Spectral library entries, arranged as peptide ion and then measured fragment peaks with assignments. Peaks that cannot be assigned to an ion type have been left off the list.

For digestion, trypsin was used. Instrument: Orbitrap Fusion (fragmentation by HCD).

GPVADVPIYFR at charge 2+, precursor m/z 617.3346
120.081	91	immonium F
127.087	50	a2
136.076	61	immonium Y
155.081	61	b2
175.119	27	y1
226.155	17	a3
254.150	34	b3
325.187	13	b4
695.387	100	y5
794.455	44	y6
909.481	46	y7
980.519	57	y8
1079.583	16	y9
Confidence: near certain, 99%

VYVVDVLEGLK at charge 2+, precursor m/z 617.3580
129.102	39	y1-H2O
130.086	18	y1-NH3
136.075	100	immonium Y
147.112	29	y1
235.144	61	a2
260.196	10	y2
263.139	49	b2
773.439	23	y7
872.508	27	y8
971.575	33	y9
Confidence: near certain, 99%